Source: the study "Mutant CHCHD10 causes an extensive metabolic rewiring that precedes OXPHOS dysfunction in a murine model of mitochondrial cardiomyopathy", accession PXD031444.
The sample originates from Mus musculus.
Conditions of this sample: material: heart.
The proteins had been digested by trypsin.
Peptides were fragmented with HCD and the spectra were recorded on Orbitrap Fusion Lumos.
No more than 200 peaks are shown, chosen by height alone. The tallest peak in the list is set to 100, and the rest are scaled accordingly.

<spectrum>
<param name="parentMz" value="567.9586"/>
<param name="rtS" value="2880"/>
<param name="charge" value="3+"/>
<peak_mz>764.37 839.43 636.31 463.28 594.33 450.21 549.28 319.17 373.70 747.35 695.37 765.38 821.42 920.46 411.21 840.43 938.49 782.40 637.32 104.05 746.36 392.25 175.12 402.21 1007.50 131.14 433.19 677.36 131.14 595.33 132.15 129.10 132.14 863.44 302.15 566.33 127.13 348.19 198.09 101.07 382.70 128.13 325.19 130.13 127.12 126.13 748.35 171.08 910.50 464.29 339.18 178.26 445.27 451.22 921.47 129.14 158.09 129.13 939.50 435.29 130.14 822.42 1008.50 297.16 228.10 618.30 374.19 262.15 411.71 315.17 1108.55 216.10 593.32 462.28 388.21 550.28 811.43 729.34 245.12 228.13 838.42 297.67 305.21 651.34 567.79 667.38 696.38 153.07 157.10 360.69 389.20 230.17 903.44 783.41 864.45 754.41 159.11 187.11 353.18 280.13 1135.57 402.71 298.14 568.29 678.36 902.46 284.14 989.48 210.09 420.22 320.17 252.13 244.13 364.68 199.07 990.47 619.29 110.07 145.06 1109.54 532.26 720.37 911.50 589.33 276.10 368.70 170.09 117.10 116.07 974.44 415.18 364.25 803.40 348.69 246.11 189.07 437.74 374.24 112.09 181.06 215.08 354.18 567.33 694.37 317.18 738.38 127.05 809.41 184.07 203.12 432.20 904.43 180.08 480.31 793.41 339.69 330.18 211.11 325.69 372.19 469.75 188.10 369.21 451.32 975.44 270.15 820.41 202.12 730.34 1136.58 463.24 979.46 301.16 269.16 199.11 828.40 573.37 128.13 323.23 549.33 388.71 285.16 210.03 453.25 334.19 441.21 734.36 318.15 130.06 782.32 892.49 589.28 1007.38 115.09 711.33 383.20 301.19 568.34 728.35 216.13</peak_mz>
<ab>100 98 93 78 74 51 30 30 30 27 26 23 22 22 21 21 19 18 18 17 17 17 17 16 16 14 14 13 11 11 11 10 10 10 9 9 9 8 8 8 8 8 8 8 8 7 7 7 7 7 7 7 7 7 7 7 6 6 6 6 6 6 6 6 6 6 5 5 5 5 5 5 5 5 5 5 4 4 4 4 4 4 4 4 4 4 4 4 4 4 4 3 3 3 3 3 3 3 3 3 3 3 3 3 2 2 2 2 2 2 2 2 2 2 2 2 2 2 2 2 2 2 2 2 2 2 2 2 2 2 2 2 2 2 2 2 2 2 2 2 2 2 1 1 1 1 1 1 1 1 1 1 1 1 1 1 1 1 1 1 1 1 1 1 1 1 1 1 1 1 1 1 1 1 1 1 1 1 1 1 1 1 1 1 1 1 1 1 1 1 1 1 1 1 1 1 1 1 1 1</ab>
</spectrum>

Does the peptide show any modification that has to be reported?
Yes, namely a TMTpro tag on the N-terminus.

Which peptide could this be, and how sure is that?
[+304.2071]-SAMTSGVQSVMGSR
Confidence: 0.99

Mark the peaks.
{"101.07": "imm. Q", "104.05": "imm. M", "112.09": "imm. R-17", "126.13": "reporter ion", "127.05": "SG-18 internal", "127.12": "reporter ion", "127.13": "reporter ion", "128.13": "reporter ion", "128.13": "reporter ion", "129.10": "GV-28 internal", "129.13": "reporter ion", "129.14": "reporter ion", "130.13": "reporter ion", "130.14": "reporter ion", "131.14": "reporter ion", "131.14": "reporter ion", "132.14": "reporter ion", "132.15": "reporter ion", "145.06": "SG internal", "157.10": "GV internal", "158.09": "y1-17", "159.11": "SV-28 internal", "175.12": "y1", "187.11": "SV internal", "188.10": "QS-28 internal", "189.07": "MG internal", "198.09": "QS-18 internal", "216.10": "QS internal", "228.10": "TSG-18 internal", "228.13": "VQ internal", "244.13": "SGV internal", "245.12": "y2-17", "246.11": "TSG internal", "262.15": "y2", "276.10": "MGS internal", "285.16": "GVQ internal", "297.16": "VQS-18 internal", "301.16": "y3-18", "302.15": "y3-17", "305.21": "intact tag", "315.17": "VQS internal", "318.15": "SVM internal", "319.17": "y3", "320.17": "y3 iso1", "364.25": "a1", "372.19": "SGVQ internal", "392.25": "b1", "432.20": "y4-18", "433.19": "y4-17", "435.29": "a2", "445.27": "b2-18", "450.21": "y4", "451.22": "y4 iso1", "463.28": "b2", "464.29": "b2 iso1", "532.26": "y5-17", "549.28": "y5", "550.28": "y5 iso1", "566.33": "a3", "567.33": "a3 iso1", "568.34": "a3 iso2", "594.33": "b3", "595.33": "b3 iso1", "618.30": "y6-18", "619.29": "y6-17", "636.31": "y6", "637.32": "y6 iso1", "667.38": "a4", "677.36": "b4-18", "678.36": "b4-18 iso1", "695.37": "b4", "696.38": "b4 iso1", "746.36": "y7-18", "747.35": "y7-17", "748.35": "y7-17 iso1", "754.41": "a5", "764.37": "y7", "765.38": "y7 iso1", "782.40": "b5", "783.41": "b5 iso1", "811.43": "a6", "821.42": "b6-18", "822.42": "b6-18 iso1", "839.43": "b6", "840.43": "b6 iso1", "863.44": "y8", "864.45": "y8 iso1", "902.46": "y9-18", "903.44": "y9-17", "910.50": "a7", "911.50": "a7 iso1", "920.46": "y9", "921.47": "y9 iso1", "938.49": "b7", "939.50": "b7 iso1", "989.48": "y10-18", "990.47": "y10-17", "1007.50": "y10", "1008.50": "y10 iso1", "1108.55": "y11", "1109.54": "y11 iso1", "1135.57": "b9-18", "1136.58": "b9-18 iso1"}

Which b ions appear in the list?
b1, b2, b3, b4, b5, b6 and b7.

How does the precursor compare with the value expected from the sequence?
Error +1.7 ppm vs. calculated m/z 567.9576.

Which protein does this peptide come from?
Perilipin-3 (Plin3, Q9DBG5), residues 171 to 184.

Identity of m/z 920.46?
The peak at m/z 920.46 is assigned to y9, which represents the last 9 residues (GVQSVMGSR), charge 1+.